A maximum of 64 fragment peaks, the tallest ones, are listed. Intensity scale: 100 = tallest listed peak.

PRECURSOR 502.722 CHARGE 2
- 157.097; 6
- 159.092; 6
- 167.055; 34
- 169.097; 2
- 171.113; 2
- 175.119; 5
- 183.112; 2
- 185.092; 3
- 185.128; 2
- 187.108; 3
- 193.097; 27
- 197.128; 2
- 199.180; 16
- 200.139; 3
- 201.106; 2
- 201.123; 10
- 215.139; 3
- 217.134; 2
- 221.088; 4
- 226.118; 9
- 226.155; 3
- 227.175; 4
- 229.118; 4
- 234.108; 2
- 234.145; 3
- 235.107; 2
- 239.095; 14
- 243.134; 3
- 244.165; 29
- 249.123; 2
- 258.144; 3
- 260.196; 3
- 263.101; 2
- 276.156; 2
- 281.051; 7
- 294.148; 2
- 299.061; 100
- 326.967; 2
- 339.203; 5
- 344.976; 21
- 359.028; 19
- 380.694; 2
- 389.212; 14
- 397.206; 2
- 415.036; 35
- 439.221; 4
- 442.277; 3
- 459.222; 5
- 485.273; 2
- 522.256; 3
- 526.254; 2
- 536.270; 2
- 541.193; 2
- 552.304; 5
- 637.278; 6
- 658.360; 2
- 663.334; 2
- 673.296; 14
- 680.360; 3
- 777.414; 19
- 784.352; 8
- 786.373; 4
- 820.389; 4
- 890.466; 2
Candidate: GYFDYDPK (70%)
Precursor neutral mass: 1003.429 Da
Fragment matches: 244.165 y2; 193.097 a2; 784.352 y6; 637.278 y5; 221.088 b2; 226.155 y2-H2O; 522.256 y4

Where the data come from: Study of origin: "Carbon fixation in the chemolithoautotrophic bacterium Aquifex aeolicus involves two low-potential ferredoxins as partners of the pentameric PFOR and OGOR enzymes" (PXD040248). The biological material was derived from Aquifex aeolicus. The sample: strain: VF5; material: cells; medium: SME mineral medium with thiosulfate under H2/CO2; time: late exponential phase; extract: total protein extract (5% SDS), S-Trap digestion. Cleavage enzyme: trypsin. Acquired on Q Exactive with HCD.